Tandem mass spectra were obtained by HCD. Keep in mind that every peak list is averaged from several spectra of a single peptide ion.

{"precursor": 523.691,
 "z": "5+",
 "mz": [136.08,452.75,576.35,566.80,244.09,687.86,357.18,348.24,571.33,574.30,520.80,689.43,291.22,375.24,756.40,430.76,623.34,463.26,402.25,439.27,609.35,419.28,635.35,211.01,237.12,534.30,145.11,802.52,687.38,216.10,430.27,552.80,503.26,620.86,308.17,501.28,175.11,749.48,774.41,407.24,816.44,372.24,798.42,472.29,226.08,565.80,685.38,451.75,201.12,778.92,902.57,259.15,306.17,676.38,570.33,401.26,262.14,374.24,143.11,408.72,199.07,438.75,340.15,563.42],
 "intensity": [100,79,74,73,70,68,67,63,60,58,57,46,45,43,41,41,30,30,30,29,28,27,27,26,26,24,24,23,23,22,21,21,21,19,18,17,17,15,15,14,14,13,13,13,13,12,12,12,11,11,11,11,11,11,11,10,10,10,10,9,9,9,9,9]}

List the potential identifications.
[iTRAQ4plex]-SGVDEK[iTRAQ4plex]PMIEVTYQGEK[iTRAQ4plex]K[iTRAQ4plex] (almost certain)

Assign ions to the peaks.
m/z 136.08: imm(Y)
m/z 145.11: whole tag
m/z 201.12: int. VT
m/z 291.22: y1
m/z 375.24: y4²⁺
m/z 402.25: int. EK[iTRAQ4plex]
m/z 430.27: y5-H2O²⁺
m/z 430.76: y5-NH3²⁺
m/z 439.27: y5²⁺
m/z 452.75: b6²⁺
m/z 501.28: b7²⁺
m/z 503.26: b4
m/z 520.80: y6²⁺
m/z 563.42: y2
m/z 566.80: b8²⁺
m/z 571.33: y7²⁺
m/z 620.86: y8²⁺
m/z 623.34: b9²⁺
m/z 676.38: y9-H2O²⁺
m/z 685.38: y9²⁺
m/z 687.86: b10²⁺
m/z 749.48: y4
m/z 778.92: b12-H2O²⁺

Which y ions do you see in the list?
y1, y2, y4, y5, y6, y7, y8 and y9.

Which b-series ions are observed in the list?
b4, b6, b7, b8, b9 and b10.